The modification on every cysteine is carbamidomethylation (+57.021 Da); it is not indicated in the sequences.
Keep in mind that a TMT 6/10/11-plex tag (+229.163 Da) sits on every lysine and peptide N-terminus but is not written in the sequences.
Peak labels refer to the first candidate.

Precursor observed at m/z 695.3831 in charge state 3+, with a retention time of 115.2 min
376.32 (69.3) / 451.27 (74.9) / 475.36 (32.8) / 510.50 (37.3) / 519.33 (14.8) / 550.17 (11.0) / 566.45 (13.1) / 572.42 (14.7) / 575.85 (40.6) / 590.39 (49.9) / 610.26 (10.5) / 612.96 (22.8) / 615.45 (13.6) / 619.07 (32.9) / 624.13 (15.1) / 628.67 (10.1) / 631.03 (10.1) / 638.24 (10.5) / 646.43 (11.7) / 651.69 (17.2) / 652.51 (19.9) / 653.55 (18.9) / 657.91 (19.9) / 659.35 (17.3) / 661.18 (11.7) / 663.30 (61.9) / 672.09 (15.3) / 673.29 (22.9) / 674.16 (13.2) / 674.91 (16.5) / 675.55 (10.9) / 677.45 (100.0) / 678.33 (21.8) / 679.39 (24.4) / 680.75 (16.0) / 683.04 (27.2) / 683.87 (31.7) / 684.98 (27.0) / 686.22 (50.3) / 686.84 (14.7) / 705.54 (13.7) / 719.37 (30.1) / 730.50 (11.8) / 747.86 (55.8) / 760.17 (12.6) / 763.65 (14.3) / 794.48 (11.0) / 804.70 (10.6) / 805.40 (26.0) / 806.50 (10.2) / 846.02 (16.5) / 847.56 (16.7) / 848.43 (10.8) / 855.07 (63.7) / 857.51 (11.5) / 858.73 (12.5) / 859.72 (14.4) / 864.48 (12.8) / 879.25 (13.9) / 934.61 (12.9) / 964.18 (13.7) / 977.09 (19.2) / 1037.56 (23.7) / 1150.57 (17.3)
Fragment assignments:
376.32,y1
475.36,y2
590.39,y3
719.37,y4
847.56,y5
934.61,y6
1037.56,b7
519.33,b7²⁺
1150.57,b8
575.85,b8²⁺
747.86,b11²⁺
805.40,b12²⁺
855.07,b13²⁺
510.50,b7-H2O²⁺
848.43,y5 isotope
Putative peptide: EIFM(+15.99)LSALSQEDVK - confident
PTMs: oxidation on M4; Calculated mass: 2083.1277 Da; Error: -0.1 ppm; Explained intensity: 33%; Bonds covered: 7 of 13; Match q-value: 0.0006; From protein: GTPase Era, mitochondrial (ERAL1, O75616); Position in protein: 304-317; Taxon: Homo sapiens; Precursor neutral mass: 2083.127 Da; Residues whose order the peaks leave open: E1-A7

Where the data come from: Taxon: Homo sapiens. Sample conditions: fraction: 17. Enzyme: trypsin. Precursors were fragmented using CID; instrument: Orbitrap Fusion Lumos. Fragment m/z values are accurate only to about 0.5.